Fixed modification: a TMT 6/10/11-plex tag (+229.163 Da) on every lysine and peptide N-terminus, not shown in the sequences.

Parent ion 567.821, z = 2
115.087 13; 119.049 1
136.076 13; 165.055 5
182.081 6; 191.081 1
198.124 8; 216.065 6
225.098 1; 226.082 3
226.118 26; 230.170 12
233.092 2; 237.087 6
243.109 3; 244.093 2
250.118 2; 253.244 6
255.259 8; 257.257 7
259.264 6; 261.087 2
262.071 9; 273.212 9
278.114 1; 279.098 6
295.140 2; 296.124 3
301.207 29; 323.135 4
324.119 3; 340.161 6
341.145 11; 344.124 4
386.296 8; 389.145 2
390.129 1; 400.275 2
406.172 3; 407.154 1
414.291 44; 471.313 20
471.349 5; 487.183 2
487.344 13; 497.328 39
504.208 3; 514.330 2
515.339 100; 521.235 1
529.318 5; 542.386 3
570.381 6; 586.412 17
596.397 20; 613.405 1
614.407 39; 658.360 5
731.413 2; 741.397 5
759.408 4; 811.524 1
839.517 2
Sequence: ALTVPQNY (99%)
Elemental formula: C49[13C]4H84N11[15N]O15
Bonds covered: 6 of 7
Precursor neutral mass: 1133.627 Da
Specificity: one end was not made by the enzyme
Order taken from the database: P5-Q6
Labelled peaks:
- 136.076: imm Y
- 182.081: y1
- 198.124: internal PQ-CO
- 226.118: internal PQ
- 230.170: tag ion
- 243.109: internal QN
- 273.212: a1
- 278.114: y2-H2O
- 279.098: y2-NH3
- 296.124: y2
- 301.207: b1
- 340.161: internal PQN
- 386.296: a2
- 406.172: y3-H2O
- 407.154: y3-NH3
- 414.291: b2
- 487.344: a3
- 497.328: b3-H2O
- 504.208: y4-NH3
- 515.339: b3
- 521.235: y4
- 586.412: a4
- 596.397: b4-H2O
- 614.407: b4
- 811.524: a6
- 839.517: b6

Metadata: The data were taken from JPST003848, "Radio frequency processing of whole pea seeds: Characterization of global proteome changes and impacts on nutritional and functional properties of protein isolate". Sample origin: Lathyrus oleraceus subsp. oleraceus. Experimental condition: material: seed protein isolate. Digest: trypsin. The mass spectrometer used for acquisition was Q Exactive.